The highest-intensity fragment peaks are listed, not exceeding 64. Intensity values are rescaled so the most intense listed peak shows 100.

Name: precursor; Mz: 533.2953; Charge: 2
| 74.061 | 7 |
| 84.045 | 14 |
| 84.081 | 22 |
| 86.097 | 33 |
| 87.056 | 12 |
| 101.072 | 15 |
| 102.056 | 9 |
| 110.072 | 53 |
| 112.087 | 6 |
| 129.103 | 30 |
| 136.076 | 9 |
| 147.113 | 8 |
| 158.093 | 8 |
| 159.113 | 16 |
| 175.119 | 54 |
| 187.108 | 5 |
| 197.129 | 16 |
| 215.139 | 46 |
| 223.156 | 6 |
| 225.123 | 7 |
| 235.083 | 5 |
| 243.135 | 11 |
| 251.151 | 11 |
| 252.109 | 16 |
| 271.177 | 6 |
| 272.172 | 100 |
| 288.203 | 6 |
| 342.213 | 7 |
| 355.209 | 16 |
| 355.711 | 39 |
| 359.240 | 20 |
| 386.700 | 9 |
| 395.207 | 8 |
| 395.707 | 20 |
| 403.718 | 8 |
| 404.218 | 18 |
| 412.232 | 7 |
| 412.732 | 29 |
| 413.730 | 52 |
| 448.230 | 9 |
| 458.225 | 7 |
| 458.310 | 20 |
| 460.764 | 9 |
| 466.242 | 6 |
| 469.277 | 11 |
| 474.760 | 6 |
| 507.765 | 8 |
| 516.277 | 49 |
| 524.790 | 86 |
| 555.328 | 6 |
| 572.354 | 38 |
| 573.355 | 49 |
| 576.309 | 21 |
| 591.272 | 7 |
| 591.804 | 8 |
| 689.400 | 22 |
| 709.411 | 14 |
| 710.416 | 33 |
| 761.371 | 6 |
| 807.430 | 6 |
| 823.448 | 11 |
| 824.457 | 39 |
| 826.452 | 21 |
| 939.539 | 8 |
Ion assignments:
mz,ion
175.12,y1
288.20,y2
359.24,y3
458.31,y4
572.35,y5
709.41,y6
355.21,y6++
823.45,y7
412.23,y7++
243.14,b2
158.09,y1-NH3
271.18,y2-NH3
342.21,y3-NH3
555.33,y5-NH3
403.72,y7-NH3++
225.12,b2-H2O
102.06,a1
215.14,a2
84.05,E-H2O immonium
86.10,L/I immonium
87.06,N immonium
110.07,H immonium
112.09,R-NH3 immonium
Top hit: ELNHNVALR
Confidence: 99%
Mods: none; Calculated mass: 1064.5727 Da; Intensity explained: 33%; Cleavages seen: 7 of 8; Observed mass: 1064.576 Da; Order not shown by the fragments: E1-L2

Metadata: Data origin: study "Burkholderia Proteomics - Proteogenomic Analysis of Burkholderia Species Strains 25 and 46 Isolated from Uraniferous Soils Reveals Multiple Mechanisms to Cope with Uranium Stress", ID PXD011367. Species sampled: Burkholderia sp. H5.7(2011). Conditions of this sample: strain: SRS-46; genome: SAMN08567954; material: cells; treatment: untreated (no uranium); dose: 0 µM uranium; time: 1 day; medium: 4 M medium with 0.04% yeast extract. The protease used was trypsin. Instrument for these spectra: Q Exactive.